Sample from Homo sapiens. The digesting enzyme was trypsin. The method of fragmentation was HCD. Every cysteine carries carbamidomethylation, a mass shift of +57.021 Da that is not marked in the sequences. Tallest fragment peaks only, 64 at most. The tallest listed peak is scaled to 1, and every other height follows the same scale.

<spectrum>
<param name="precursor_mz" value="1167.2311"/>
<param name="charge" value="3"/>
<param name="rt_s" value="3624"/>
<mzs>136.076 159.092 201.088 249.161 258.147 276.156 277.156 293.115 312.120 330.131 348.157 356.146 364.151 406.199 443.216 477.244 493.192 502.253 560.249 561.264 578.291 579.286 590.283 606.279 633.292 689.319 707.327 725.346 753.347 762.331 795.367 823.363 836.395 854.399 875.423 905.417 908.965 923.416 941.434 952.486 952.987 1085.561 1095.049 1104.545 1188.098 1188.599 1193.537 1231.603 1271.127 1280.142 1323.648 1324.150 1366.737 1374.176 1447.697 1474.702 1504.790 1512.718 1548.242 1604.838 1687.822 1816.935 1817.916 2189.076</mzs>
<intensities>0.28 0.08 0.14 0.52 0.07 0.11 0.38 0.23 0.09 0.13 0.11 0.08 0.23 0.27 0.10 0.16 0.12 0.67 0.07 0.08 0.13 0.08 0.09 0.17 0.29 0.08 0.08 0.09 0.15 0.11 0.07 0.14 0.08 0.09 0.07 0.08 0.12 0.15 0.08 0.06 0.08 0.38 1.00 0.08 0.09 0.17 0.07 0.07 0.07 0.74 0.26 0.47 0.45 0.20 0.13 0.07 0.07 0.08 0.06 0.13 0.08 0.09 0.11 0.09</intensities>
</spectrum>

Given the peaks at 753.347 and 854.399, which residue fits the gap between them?
A difference of 101.052 is observed; it matches threonine (T), residue mass 101.048.

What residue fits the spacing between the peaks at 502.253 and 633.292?
The observed gap, 131.039, agrees with the residue mass of methionine (M), 131.040.

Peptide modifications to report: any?
The answer is no.

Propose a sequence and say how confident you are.
LYEAEFTSPSWPSTSPDTHPALPLLEMPEEK
P(correct): 99%

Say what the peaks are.
| m/z | ion |
|---|---|
| 136.076 | imm. Y |
| 159.092 | imm. W |
| 201.088 | internal EA |
| 249.161 | a2 |
| 258.147 | y2-H2O |
| 276.156 | y2 |
| 277.156 | b2 |
| 293.115 | internal YE |
| 312.120 | internal EAE-H2O |
| 330.131 | internal EAE |
| 348.157 | internal AEF |
| 356.146 | internal PEE |
| 364.151 | internal YEA |
| 406.199 | b3 |
| 477.244 | b4 |
| 493.192 | internal YEAE |
| 502.253 | y4 |
| 606.279 | b5 |
| 633.292 | y5 |
| 753.347 | b6 |
| 762.331 | y6 |
| 836.395 | b7-H2O |
| 854.399 | b7 |
| 875.423 | y7 |
| 908.965 | y16++ |
| 923.416 | b8-H2O |
| 941.434 | b8 |
| 952.486 | y17++ |
| 952.987 | y17++ iso1 |
| 1085.561 | y9 |
| 1095.049 | y20++ |
| 1188.098 | y21++ |
| 1188.599 | y21++ iso1 |
| 1231.603 | y22++ |
| 1271.127 | y23-H2O++ |
| 1280.142 | y23++ |
| 1323.648 | y24++ |
| 1324.150 | y24++ iso1 |
| 1366.737 | y12 |
| 1374.176 | y25++ |
| 1447.697 | y26++ |
| 1548.242 | b28++ |
| 1604.838 | y14 |
| 1816.935 | y16 |
| 2189.076 | y20 |

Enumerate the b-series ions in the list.
b2, b3, b4, b5, b6, b7, b8 and b28.